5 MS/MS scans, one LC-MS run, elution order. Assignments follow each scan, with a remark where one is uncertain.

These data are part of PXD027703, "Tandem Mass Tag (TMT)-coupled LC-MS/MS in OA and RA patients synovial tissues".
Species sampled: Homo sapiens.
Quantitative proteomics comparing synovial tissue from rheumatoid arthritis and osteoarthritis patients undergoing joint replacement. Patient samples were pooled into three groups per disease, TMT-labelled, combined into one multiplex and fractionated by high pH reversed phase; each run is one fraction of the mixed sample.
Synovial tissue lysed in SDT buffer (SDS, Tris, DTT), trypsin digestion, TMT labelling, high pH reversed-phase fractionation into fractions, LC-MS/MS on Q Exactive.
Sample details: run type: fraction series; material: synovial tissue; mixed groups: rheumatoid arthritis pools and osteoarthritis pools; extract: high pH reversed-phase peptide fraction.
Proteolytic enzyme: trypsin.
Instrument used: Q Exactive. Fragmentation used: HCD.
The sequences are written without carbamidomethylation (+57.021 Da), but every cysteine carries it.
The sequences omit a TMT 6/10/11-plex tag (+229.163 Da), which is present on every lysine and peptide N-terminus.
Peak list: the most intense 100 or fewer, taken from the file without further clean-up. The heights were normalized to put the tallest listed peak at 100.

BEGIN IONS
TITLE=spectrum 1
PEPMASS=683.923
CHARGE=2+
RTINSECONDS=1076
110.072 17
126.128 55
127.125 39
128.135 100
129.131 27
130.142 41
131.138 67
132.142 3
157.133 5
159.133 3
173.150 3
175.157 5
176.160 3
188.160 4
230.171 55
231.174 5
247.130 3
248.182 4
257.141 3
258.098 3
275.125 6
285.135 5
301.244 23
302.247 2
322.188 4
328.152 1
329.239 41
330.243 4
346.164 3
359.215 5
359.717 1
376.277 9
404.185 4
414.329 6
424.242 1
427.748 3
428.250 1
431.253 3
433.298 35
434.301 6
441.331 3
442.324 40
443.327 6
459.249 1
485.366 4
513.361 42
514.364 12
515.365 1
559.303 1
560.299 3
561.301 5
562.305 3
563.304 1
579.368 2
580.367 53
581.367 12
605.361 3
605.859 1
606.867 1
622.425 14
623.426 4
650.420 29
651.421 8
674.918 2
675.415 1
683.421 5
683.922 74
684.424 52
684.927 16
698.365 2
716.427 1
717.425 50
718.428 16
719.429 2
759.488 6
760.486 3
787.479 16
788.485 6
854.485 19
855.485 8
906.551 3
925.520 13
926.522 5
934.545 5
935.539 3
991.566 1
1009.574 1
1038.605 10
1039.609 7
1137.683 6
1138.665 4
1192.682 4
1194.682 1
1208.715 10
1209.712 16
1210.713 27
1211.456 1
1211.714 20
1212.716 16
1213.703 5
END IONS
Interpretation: unknown
Neutral mass: 1365.831 Da

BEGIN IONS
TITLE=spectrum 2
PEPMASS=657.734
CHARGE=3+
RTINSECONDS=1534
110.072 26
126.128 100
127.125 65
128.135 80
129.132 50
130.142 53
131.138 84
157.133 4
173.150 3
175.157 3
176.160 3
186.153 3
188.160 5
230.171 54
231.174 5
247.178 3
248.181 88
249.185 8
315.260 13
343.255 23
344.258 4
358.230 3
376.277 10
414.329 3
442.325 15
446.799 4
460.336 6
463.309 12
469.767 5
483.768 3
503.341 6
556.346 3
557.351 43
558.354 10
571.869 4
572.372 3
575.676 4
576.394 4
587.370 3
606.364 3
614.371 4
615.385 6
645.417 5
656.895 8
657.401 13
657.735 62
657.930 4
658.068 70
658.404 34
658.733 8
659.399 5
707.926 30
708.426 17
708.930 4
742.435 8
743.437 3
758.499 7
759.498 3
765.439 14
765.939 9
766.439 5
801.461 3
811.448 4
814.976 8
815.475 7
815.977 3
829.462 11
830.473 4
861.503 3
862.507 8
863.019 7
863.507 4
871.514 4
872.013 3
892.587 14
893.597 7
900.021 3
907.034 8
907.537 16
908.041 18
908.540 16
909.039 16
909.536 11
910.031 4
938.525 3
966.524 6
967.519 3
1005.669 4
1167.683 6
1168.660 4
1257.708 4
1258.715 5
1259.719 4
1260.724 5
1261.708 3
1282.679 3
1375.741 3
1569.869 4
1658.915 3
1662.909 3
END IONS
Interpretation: not identified
Neutral mass: 1970.180 Da

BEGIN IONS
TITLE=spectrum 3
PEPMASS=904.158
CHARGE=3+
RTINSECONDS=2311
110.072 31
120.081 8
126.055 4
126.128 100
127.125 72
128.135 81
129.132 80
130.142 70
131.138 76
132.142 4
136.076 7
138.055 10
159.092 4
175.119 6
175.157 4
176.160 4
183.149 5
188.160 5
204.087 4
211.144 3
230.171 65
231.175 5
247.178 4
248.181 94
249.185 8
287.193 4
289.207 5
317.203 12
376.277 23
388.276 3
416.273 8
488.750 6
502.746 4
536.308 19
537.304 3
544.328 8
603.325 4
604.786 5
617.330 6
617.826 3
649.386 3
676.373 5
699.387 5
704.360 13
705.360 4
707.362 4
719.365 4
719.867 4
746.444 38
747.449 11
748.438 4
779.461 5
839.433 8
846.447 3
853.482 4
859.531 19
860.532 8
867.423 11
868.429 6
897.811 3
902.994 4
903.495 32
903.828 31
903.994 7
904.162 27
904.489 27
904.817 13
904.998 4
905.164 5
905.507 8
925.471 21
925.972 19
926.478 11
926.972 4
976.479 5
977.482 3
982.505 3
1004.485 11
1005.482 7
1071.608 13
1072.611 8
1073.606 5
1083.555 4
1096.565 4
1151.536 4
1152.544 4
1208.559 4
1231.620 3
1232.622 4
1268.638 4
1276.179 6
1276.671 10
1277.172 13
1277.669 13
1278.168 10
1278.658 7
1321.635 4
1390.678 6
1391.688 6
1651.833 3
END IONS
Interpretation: none found
Neutral mass: 2709.452 Da

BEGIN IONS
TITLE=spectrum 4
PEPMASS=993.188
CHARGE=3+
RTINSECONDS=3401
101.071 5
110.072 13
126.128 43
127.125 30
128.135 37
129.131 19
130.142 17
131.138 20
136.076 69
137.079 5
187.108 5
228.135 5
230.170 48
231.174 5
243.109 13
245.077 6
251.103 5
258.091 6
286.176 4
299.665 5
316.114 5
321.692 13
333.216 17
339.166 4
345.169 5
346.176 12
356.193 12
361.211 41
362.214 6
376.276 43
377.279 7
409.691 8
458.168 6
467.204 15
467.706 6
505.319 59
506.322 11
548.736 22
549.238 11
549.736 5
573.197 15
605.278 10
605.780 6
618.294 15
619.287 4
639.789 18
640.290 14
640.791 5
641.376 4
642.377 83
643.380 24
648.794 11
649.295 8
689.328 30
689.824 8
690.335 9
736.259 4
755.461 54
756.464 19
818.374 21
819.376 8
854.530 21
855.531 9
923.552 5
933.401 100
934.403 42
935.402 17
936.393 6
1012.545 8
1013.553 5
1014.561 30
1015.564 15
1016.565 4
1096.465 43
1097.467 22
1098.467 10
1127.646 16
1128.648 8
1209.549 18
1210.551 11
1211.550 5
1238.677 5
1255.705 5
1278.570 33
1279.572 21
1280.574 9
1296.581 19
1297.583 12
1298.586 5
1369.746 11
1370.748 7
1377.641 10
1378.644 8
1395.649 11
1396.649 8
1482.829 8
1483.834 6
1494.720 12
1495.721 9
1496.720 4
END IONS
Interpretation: no reliable match
Neutral mass: 2976.542 Da

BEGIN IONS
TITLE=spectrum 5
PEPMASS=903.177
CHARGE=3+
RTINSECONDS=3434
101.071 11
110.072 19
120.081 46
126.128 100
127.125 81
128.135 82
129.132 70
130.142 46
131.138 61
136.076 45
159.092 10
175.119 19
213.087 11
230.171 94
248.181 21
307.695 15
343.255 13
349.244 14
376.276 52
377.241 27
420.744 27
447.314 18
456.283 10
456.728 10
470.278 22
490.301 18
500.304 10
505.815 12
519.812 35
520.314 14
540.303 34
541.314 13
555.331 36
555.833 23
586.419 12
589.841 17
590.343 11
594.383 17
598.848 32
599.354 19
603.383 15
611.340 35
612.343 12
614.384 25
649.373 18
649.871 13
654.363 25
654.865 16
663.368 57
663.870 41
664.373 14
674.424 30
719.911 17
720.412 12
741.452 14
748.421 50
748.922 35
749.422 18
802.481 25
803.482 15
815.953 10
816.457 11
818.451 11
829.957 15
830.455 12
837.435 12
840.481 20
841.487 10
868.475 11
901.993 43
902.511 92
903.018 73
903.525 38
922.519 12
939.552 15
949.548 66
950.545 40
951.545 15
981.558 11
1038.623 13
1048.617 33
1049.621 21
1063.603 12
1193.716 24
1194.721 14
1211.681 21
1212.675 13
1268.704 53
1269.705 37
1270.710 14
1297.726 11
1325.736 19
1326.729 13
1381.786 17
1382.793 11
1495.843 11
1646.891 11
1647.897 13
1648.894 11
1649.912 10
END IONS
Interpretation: unidentified
Neutral mass: 2706.509 Da